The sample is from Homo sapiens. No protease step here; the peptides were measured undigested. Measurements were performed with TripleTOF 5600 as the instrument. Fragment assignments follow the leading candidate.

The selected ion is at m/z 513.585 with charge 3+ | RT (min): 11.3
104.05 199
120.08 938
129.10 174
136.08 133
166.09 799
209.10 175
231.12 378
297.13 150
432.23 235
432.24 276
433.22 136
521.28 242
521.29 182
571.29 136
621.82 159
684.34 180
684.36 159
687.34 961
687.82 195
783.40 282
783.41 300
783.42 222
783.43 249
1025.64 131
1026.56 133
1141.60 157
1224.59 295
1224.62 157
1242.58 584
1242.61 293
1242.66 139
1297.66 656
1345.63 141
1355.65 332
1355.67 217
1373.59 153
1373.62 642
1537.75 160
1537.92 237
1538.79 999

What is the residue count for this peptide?
Its length is 13 residues.

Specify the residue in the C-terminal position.
It is phenylalanine (F).

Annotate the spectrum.
166.09 y_1, 297.13 y_2, 521.28 b_5, 684.34 b_6, 783.42 b_7, 1026.56 b_9, 1141.60 b_10, 571.29 b_10++, 1242.61 b_11, 621.82 b_11++, 1373.62 b_12, 687.34 b_12++, 432.23 b_4-H2O, 433.22 b_4-NH3, 1224.59 b_11-H2O, 1355.65 b_12-H2O, 104.05 Imm-M, 120.08 Imm-F, 136.08 Imm-Y

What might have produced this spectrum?
SPKHAYVKDDTMF
Match confidence: near certain

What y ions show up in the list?
y1 and y2.